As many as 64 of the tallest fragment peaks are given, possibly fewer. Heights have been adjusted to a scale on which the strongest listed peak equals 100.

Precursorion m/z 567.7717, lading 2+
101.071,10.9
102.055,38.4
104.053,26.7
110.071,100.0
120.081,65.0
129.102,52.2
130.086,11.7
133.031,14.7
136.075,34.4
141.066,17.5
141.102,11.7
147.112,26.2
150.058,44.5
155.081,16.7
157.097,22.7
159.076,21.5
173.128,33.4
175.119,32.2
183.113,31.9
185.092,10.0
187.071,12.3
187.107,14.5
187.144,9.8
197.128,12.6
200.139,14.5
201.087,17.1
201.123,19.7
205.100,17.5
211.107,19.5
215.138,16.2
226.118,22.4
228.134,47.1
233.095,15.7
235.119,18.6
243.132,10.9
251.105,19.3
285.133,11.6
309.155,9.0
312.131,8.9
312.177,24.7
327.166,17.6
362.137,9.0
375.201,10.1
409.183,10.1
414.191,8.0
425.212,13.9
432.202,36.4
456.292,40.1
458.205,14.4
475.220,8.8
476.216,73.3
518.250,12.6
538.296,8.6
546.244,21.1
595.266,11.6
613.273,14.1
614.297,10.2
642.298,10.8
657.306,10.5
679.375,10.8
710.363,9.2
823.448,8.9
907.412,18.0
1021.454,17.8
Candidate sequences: {"INFFHPGATM": 0.99}
Mods: none
Molecular formula: C53H75N13O13S
Precursor mass error: -3.5 ppm
Explained intensity: 46%
Bonds covered: 7 of 9
From protein: FACT complex subunit spt16 (dre4, Q8IRG6)
Residues: 576-585
Order taken from the database: P6-A8
Peak annotations: {"H immonium": 110.071, "y5": 476.216, "F immonium": 120.081, "b2": 228.134, "y1": 150.058, "internal FFH": 432.202, "M immonium": 104.053, "internal PGA": 226.118, "internal NFFH": 546.244, "b2-NH3": 211.107, "y2": 251.105, "y8": 907.412, "y9": 1021.454, "internal PGAT": 327.166, "y2-H2O": 233.095, "a2": 200.139, "y5-H2O": 458.205, "y6": 613.273, "y6-H2O": 595.266, "b5-NH3": 642.298, "internal NFF": 409.183, "b3": 375.201}

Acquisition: Species sampled: Drosophila melanogaster. The digesting enzyme was trypsin. Instrument = Q Exactive; fragmentation = HCD.